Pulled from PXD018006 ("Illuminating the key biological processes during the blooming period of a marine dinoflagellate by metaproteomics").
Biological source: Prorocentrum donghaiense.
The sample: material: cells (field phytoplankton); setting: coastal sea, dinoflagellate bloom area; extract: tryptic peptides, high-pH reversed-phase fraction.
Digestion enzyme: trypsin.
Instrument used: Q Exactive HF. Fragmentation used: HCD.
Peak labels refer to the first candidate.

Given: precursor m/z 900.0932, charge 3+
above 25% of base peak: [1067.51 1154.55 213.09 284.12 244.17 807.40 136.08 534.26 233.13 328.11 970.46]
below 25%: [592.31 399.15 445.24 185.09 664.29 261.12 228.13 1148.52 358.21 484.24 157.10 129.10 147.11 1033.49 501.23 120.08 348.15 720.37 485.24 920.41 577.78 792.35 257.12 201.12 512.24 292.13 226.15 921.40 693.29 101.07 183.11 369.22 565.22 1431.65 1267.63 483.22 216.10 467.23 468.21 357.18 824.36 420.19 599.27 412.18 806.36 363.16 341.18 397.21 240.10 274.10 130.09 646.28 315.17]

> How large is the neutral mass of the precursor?
That works out to 2697.258 Da: (m/z − 1.00728) × 3.

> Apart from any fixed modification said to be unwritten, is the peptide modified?
The answer is no.

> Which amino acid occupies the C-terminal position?
K (lysine).

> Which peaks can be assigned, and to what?
y1 +K	147.11
y2 +P	244.17
y3 +N	358.21
y4 +S	445.24
y5 +F	592.31
y6 +Q	720.37
y7 +S	807.40
y8 +Y	970.46
y9 +P	1067.51
y9²⁺	534.26
y10 +S	1154.55
y10²⁺	577.78
y11 +I	1267.63
b3 +GAV	228.13
b4 +S	315.17
b6 +DA	501.23
b7 +Y	664.29
b8 +Q	792.35
b9 +Q	920.41
b10 +I	1033.49
b11 +D	1148.52
b14 +PDA	1431.65
y1-H2O	129.10
y1-NH3	130.09
y2-H2O	226.15
y3-NH3	341.18
b5-H2O	412.18
b6-H2O	483.22
b7-H2O	646.28
a2	101.07
int SP-CO	157.10
int IS-H2O	183.11
int SP	185.09
int IS	201.12
int DP	213.09
int SQ	216.10
int PY-CO	233.13
int QQ	257.12
int PY	261.12
int SDA	274.10
int PDA	284.12
int YQ	292.13
int DPD	328.11
int SPY	348.15
int QID	357.18
int AYQ	363.16
int AISP	369.22
int PDAI	397.21
int DPDA	399.15
int YQQ	420.19
int PDAIS	484.24
int QQID	485.24
imm. F	120.08
imm. Y	136.08

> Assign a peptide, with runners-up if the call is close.
GAVSDAYQQIDPDAISPYSQFSNPK
Confidence: 99%

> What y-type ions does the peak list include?
y1, y2, y3, y4, y5, y6, y7, y8, y9, y10 and y11.